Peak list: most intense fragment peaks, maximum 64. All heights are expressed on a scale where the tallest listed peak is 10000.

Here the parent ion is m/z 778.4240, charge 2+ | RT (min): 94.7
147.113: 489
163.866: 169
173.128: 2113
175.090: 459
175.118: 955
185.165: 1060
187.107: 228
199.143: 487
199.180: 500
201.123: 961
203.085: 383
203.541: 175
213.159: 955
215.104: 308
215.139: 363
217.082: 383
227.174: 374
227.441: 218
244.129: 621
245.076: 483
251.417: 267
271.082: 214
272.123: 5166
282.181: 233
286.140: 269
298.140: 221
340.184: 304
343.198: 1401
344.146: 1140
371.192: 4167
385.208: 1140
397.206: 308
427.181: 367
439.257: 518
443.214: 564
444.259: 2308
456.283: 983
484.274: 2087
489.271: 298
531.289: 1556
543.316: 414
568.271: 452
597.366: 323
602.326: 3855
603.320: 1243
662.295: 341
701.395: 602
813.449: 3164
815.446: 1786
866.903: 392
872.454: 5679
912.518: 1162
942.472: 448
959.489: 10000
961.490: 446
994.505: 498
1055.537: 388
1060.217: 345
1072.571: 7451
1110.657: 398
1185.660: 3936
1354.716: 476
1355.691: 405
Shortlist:
- GDVVILSGNVASPATR, firm, 99%
Molecular formula: C66H114N20O23; Calculated mass: 1554.8366 Da; Precursor mass error: -2.0 ppm; Share of listed intensity explained: 76%; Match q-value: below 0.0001; Organism: Bdellovibrio bacteriovorus
Peak annotations: 173.128 int. LS-CO, 175.118 y1, 185.165 int. VI-CO, 187.107 int. DV-CO, 199.143 int. VV, 199.180 int. IL-CO, 201.123 int. LS, 213.159 int. VI, 215.104 int. DV, 227.174 int. IL, 244.129 a3, 272.123 b3, 343.198 a4, 371.192 b4, 444.259 y4, 456.283 a5, 484.274 b5, 531.289 y5, 597.366 b6, 602.326 y6, 701.395 y7, 815.446 y8, 872.454 y9, 942.472 y10-NH3, 959.489 y10, 1055.537 y11-NH3, 1072.571 y11, 1185.660 y12

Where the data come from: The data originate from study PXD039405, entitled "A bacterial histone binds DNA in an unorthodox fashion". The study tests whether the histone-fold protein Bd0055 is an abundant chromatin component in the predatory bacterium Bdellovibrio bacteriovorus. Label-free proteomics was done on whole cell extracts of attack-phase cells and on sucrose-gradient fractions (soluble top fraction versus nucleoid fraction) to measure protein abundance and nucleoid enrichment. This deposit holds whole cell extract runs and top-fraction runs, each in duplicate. Experimental condition: organism: Bdellovibrio bacteriovorus; material: cells; extract: whole cell extract; method: Q Exactive, HCD, 120 min gradient. The digestion used trypsin. Peptides were fragmented with HCD.